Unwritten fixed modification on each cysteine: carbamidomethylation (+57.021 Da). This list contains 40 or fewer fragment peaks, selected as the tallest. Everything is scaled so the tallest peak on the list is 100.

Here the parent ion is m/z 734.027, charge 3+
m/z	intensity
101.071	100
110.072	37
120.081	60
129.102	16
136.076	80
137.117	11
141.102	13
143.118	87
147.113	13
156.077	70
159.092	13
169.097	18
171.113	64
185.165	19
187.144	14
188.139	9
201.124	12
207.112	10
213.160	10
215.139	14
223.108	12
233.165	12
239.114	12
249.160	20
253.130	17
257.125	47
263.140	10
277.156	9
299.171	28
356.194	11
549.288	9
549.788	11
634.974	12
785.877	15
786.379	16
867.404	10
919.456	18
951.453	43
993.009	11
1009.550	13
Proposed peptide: GLQPAYGYGM(ox)HPAWVSLVTH
Estimated confidence: probable, 90%
Calculated mass: 2199.0571 Da
Matched intensity: 73%
Backbone bonds with an ion: 8 of 19
Taxon: Homo sapiens
Peak labels: 101.07 [imm Q], 110.07 [imm H], 136.08 [imm Y], 141.10 [PA-CO internal], 143.12 [a2], 156.08 [y1], 159.09 [imm W], 169.10 [PA internal], 171.11 [b2], 185.17 [LV-CO internal], 201.12 [SL internal], 213.16 [LV internal], 239.11 [y2-H2O], 257.13 [y2], 299.17 [b3], 356.19 [y3], 785.88 [y14++], 786.38 [y14++ isotope], 867.40 [y15++], 919.46 [y17-CH4SO++], 951.45 [y17++], 1009.55 [y9]

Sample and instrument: Species of origin: Homo sapiens. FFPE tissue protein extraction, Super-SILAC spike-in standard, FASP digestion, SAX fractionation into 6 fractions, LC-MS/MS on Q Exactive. The sample: material: prostate tissue (FFPE); method: Super-SILAC spike-in, Q Exactive; extract: whole cell protein extract, FASP, SAX fractionated. Fragmentation was done with HCD.